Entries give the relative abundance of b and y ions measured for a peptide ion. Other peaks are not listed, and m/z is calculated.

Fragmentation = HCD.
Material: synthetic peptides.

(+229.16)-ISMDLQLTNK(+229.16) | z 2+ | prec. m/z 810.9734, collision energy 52
343.25 58 b1
376.28 18 y1
430.29 53 b2
473.30 4 y6(2+)
490.32 11 y2
561.33 15 b3
591.37 7 y3
676.35 100 b4
704.45 2 y4
789.44 9 b5
917.50 4 b6

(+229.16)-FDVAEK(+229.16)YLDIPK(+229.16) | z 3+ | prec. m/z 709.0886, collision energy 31
376.28 20 y1
473.33 40 y2
586.41 60 y3
712.91 20 b8(2+)
770.43 100 b9(2+)
817.50 20 y10(2+)
826.97 20 b10(2+)

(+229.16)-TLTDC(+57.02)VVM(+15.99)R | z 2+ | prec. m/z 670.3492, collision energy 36
175.12 40 y1
331.22 27 b1
444.30 19 b2
545.35 17 b3
660.38 100 b4
680.32 6 y5
820.41 72 b5
919.48 55 b6
1009.48 1 y8
1018.54 25 b7
1165.58 1 b8

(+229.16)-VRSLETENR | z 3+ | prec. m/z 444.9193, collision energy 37
175.12 100 y1
286.69 11 b3(2+)
289.16 42 y2
329.24 25 b1
343.23 6 b4(2+)
407.75 24 b5(2+)
418.20 16 y3
458.28 22 b6(2+)
519.25 47 y4
522.80 22 b7(2+)
579.82 20 b8(2+)
648.29 38 y5
761.38 12 y6
814.50 7 b5
848.41 15 y7

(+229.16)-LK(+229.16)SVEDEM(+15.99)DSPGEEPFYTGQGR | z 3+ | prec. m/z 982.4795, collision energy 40
175.12 20 y1
232.14 10 y2
343.25 22 b1
350.76 8 b2(2+)
360.20 6 y3
394.28 17 b3(2+)
417.22 25 y4
443.81 13 b4(2+)
508.33 22 b5(2+)
518.27 27 y5
565.84 100 b6(2+)
630.37 23 b7(2+)
681.33 23 y6
700.51 19 b2
703.88 2 b8(2+)
761.40 6 b9(2+)
787.54 14 b3
804.91 3 b10(2+)
828.40 16 y7
886.61 8 b4
925.45 100 y8
1015.66 11 b5
1054.50 19 y9
1130.68 30 b6
1183.54 7 y10
1240.56 19 y11
1259.72 9 b7
1337.61 29 y12
1424.64 14 y13
1539.67 3 y14

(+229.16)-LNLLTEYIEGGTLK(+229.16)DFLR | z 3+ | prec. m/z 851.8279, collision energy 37
175.12 52 y1
288.20 10 y2
343.25 50 b1
435.27 100 y3
457.30 40 b2
570.38 55 b3
618.37 52 y9(2+)
682.89 18 y10(2+)
683.47 48 b4
784.51 27 b5
820.96 27 y12(2+)
913.56 85 b6
936.01 20 y14(2+)
992.55 18 y15(2+)
1060.11 67 b15(2+)
1076.62 45 b7
1106.11 10 y17(2+)
1178.71 10 y8
1189.70 32 b8
1190.18 38 b17(2+)
1235.73 32 y9
1364.77 38 y10
1477.86 18 y11

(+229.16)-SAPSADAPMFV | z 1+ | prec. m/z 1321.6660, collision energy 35
265.15 5 y2
317.20 40 b1
388.24 57 b2
493.25 7 y4
572.32 15 b4
643.36 9 b5
758.39 100 b6
829.43 17 b7
926.48 4 b8
1057.52 4 b9

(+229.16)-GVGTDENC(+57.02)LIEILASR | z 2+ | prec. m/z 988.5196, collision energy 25
175.12 23 y1
262.15 7 y2
287.19 14 b1
333.19 16 y3
386.26 41 b2
443.28 8 b3
446.27 17 y4
544.33 10 b4
559.36 34 y5
659.36 100 b5
688.40 14 y6
788.40 22 b6
801.48 7 y7
845.43 4 y15(2+)
902.44 8 b7
914.57 9 y8
1062.47 5 b8
1074.60 7 y9
1175.56 17 b9
1188.64 17 y10
1288.64 19 b10
1317.68 57 y11
1417.68 32 b11
1432.71 9 y12
1530.77 15 b12
1533.76 5 y13
1590.78 22 y14
1643.85 5 b13
1689.85 4 y15
1801.92 4 b15